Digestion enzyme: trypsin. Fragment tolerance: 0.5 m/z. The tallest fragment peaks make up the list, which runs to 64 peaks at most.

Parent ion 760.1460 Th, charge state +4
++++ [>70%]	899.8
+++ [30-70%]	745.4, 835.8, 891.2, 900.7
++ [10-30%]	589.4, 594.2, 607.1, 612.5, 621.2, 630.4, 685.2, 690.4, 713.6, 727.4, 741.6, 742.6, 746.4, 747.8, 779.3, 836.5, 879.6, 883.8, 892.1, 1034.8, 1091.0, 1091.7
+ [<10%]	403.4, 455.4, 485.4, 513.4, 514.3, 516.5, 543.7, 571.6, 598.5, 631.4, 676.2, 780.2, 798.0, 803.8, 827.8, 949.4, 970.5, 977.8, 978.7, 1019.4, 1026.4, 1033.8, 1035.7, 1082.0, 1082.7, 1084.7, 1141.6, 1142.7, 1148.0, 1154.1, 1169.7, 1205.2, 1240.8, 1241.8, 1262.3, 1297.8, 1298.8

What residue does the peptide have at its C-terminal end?
Arginine [R].

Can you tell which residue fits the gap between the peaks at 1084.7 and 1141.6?
Between the peaks lies a gap of 56.9, matching glycine (G), for which the residue mass is 57.0.

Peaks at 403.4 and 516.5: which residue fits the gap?
Observed 113.1, residue mass 113.1, matched to leucine or isoleucine (L/I).

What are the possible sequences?
VDKGLAEEQNGVQLMKPIDNLDNLLDR (99%)

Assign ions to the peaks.
403.4: y3 | 516.5: y4 | 630.4: y5 | 745.4: y6 | 1297.8: y11 | 779.3: y13 2+ | 835.8: y14 2+ | 899.8: y15 2+ | 977.8: y17 2+ | 1034.8: y18 2+ | 690.4: y18 3+ | 513.4: b5 | 970.5: b9 | 1084.7: b10 | 1141.6: b11 | 1240.8: b12 | 621.2: b12 2+ | 685.2: b13 2+ | 741.6: b14 2+ | 1033.8: b19 2+ | 1091.0: b20 2+ | 713.6: y12 2+ or b7 | 949.4: y16 2+ or b26-H2O 3+ | 514.3: b5 isotope | 631.4: y5 isotope | 746.4: y6 isotope | 1298.8: y11 isotope

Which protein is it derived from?
Fructose-bisphosphate aldolase class 1 (fda, A6QK93), residues 102 to 128.

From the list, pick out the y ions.
y3, y4, y5, y6, y11, y13, y14, y15, y17 and y18.

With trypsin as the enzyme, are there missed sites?
The missed-cleavage count is 1, with no cut after K3.